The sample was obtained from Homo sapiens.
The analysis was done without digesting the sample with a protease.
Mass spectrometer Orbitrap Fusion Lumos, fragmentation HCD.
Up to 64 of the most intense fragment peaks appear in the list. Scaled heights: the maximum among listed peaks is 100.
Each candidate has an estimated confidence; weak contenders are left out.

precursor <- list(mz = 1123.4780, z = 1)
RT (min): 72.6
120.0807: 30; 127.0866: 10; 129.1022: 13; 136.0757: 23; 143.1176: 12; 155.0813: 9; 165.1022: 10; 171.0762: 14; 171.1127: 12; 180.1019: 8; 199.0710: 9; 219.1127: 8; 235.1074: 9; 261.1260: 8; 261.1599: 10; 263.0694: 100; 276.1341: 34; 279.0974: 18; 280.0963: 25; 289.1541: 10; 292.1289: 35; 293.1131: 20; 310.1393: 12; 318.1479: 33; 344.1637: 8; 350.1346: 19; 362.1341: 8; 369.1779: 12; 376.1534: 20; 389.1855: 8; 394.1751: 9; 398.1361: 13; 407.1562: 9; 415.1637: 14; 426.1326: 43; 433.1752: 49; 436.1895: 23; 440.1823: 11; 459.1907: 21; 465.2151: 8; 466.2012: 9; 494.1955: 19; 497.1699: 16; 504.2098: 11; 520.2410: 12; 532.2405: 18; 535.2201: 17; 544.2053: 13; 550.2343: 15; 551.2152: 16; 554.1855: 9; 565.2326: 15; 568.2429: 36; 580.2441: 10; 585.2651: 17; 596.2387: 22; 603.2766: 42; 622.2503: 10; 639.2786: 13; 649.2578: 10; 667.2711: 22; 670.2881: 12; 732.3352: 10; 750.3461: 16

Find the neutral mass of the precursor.
1122.471 Da, i.e. (m/z − 1.00728) × 1.

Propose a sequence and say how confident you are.
GLM[+15.9949]DYAFQY [99%]

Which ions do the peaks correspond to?
310.1393 (y2 +QY) | 171.1127 (b2 +GL) | 318.1479 (b3 +M[+15.9949]) | 433.1752 (b4 +D) | 596.2387 (b5 +Y) | 667.2711 (b6 +A) | 292.1289 (y2-H2O) | 369.1779 (b4-CH4SO) | 415.1637 (b4-H2O) | 532.2405 (b5-CH4SO) | 603.2766 (b6-CH4SO) | 750.3461 (b7-CH4SO) | 143.1176 (a2) | 568.2429 (a5) | 639.2786 (a6) | 350.1346 (int. DYA) | 376.1534 (int. LM[+15.9949]D) | 426.1326 (int. M[+15.9949]DY) | 497.1699 (int. M[+15.9949]DYA) | 120.0807 (Imm-F) | 136.0757 (Imm-Y)

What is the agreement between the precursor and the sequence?
Expected m/z 1123.4765; deviation +1.4 ppm.